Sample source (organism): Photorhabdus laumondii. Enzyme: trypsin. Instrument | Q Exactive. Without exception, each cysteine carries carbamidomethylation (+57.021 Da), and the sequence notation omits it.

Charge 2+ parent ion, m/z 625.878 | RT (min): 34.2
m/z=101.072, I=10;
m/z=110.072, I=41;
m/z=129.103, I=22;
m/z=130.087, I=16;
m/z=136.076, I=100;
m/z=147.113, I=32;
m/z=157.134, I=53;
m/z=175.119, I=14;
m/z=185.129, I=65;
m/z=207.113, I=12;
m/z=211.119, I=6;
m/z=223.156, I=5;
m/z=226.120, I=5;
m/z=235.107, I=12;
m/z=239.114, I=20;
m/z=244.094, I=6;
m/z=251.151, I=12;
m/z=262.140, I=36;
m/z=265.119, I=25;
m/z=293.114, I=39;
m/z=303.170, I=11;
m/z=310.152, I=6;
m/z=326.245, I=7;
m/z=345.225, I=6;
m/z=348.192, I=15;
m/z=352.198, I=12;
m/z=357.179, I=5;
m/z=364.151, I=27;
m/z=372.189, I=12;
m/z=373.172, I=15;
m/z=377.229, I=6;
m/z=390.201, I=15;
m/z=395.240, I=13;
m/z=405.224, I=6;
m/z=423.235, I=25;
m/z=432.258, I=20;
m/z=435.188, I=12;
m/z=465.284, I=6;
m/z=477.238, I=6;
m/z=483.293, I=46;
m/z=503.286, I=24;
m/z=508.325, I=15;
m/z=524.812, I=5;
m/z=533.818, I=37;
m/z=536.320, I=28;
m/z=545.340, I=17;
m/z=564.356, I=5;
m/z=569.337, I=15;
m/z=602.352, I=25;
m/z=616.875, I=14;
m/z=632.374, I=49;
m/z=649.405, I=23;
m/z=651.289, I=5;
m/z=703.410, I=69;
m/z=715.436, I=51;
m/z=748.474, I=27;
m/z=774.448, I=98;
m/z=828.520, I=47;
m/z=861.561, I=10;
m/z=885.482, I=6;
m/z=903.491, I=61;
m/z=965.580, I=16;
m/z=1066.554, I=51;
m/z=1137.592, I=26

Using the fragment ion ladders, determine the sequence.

Precursor at m/z 625.878 and 2+, hence neutral mass 1249.741 Da.

y series read C-terminus first; origin at water plus a proton (19.018):
y1 147.113: +128.095 = K
y2 262.140: +115.027 = D
y3 390.201: +128.061 = Q
y4 503.286: +113.085 = L/I
y5 602.352: +99.066 = V
y6 715.436: +113.084 = L/I
y7 828.520: +113.084 = L/I
y8 965.580: +137.060 = H
From the end of the y ladder to the whole peptide (MH+): 285.17 = residues not identified by this step

b series, reading in from the N-terminus, initial value a proton (1.007):
b2 185.129: +184.122 = a mass that would fit A + L/I
b4 423.235: +238.106 = a mass that would fit H + T
b5 536.320: +113.085 = L/I
b6 649.405: +113.085 = L/I
b7 748.474: +99.069 = V
b8 861.561: +113.087 = L/I
The last b ion falls 371.18 short of MH+ minus water, which corresponds to residues not identified by this step

From b 185.129, y 965.580 and the neutral mass: 101.05 = T

Reading, N- to C-terminus: [gap 184.122]THLLVLQDK (unresolved stretches are given as masses). L = Leu or Ile.

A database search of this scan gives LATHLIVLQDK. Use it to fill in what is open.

LA accounts for the 184.122 gap (calc. 184.121).
Calculated mass 1249.739 Da; observed 1249.741 Da.

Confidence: confident
Annotation: y1 at 147.113, y2 at 262.140, y3 at 390.201, y4 at 503.286, y5 at 602.352, y6 at 715.436, y7 at 828.520, y8 at 965.580, y8++ at 483.293, y9++ at 533.818, y10++ at 569.337, b2 at 185.129, b4 at 423.235, b5 at 536.320, b6 at 649.405, b7 at 748.474, b8 at 861.561, y1-H2O at 129.103, y1-NH3 at 130.087, y3-H2O at 372.189, y3-NH3 at 373.172, y9-H2O++ at 524.812, b4-H2O at 405.224, a2 at 157.134, a4 at 395.240, a5 at 508.325, parent-H2O++ at 616.875, int. TH-CO at 211.119, int. HL-CO at 223.156, int. TH at 239.114, int. QD at 244.094, int. HL at 251.151, int. ATH at 310.152, int. LIV at 326.245, int. THL at 352.198, int. LQD at 357.179, int. THLI at 465.284, Imm-Q at 101.072, Imm-H at 110.072
Apparently also in the isolation window: IAYEAASLSAVR/2 at m/z 625.84, with y1 at 175.119, y3 at 345.225, b3 at 348.192, y4 at 432.258, b4 at 477.238, y5 at 545.340, y6 at 632.374, y7 at 703.410, y8 at 774.448, y9 at 903.491, y10 at 1066.554, y11 at 1137.592